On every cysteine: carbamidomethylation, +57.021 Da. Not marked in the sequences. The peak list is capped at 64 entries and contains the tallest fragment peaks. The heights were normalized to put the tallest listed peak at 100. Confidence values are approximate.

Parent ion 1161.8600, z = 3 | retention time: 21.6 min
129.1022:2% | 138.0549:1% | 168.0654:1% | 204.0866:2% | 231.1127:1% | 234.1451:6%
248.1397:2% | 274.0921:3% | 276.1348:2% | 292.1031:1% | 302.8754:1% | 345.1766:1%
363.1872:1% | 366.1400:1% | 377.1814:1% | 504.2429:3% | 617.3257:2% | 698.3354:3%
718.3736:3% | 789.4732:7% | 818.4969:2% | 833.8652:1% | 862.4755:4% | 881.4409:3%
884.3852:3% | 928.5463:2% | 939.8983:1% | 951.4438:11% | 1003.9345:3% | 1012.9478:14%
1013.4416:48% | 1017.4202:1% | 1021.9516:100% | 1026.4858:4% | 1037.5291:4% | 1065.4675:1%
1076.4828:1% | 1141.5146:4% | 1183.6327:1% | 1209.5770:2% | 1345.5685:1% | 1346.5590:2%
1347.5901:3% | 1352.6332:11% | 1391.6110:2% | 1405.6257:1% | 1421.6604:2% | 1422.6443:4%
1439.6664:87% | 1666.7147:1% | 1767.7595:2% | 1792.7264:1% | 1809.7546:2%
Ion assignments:
129.1022	y1-H2O
234.1451	y2
248.1397	internal-QF-CO
276.1348	internal-QF
345.1766	y3-H2O
363.1872	y3
377.1814	internal-QFT
698.3354	y6
833.8652	y15^2
884.3852	y16^2
1012.9478	y18-H2O^2
1013.4416	y18-NH3^2
1021.9516	y18^2
1026.4858	y9
1141.5146	y10
1391.6110	y12
1405.6257	y25^2
1666.7147	y15
1767.7595	y16
Best match: EFPSRGKSSSYSKQFTSSTSYN[Deamidated]RGDSTFESK
Match confidence: 90%
Modifications: deamidation on N22
Monoisotopic mass: 3482.5862 Da
From protein: Fibrinogen alpha chain (FGA, P02671)
Location: 569-599
Observed mass: 3482.558 Da

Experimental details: The sample originates from Homo sapiens. Recorded for this sample: material: blood plasma; clinical group: obesity; extract: undepleted plasma digest. Fragmentation method: HCD.